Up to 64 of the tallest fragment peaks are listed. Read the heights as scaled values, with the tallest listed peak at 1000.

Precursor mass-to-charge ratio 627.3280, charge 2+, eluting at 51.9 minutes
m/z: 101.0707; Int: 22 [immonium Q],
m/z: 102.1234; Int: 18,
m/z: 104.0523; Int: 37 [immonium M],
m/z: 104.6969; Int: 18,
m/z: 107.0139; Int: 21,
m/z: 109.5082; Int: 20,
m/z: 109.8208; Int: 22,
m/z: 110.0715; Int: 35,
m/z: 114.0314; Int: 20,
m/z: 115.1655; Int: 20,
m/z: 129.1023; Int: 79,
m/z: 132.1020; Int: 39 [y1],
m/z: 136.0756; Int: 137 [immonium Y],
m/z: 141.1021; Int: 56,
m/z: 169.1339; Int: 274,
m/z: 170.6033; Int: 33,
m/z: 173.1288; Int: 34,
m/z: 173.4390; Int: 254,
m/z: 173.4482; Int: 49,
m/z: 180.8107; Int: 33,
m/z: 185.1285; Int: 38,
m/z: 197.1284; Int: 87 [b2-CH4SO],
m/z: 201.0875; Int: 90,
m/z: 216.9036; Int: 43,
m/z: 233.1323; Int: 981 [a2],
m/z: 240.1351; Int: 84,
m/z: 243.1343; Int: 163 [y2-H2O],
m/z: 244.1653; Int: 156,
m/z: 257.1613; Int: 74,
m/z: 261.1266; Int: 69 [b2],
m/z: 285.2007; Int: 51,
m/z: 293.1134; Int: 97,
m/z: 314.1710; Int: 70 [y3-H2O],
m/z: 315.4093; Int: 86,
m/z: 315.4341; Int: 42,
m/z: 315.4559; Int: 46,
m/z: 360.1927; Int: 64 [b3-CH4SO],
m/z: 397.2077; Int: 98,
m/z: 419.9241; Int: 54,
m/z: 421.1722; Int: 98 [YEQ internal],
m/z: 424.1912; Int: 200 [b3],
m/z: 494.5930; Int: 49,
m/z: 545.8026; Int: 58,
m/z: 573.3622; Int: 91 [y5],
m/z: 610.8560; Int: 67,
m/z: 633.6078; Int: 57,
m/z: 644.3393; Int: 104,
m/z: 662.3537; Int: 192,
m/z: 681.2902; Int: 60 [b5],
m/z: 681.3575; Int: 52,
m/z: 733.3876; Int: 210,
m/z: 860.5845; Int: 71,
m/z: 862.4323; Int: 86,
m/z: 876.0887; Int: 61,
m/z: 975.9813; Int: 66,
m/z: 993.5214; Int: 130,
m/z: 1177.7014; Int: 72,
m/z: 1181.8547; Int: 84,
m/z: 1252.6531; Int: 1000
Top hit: M(+15.99)IYEQKIAEL (prob. 99%)
Elemental formula: C56H92N12O18S; Mass error: +3.3 ppm; Matched intensity: 33%; Backbone bonds with an ion: 4 of 9; Protein's organism: Homo sapiens; Neutral mass: 1252.641 Da; Stretches of unproven order: M1-I2, E4-Q5, K6-E9

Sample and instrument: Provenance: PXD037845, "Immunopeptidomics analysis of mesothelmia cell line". Biological source: Homo sapiens. Digestion enzyme: none used. The spectra were recorded on Orbitrap Fusion.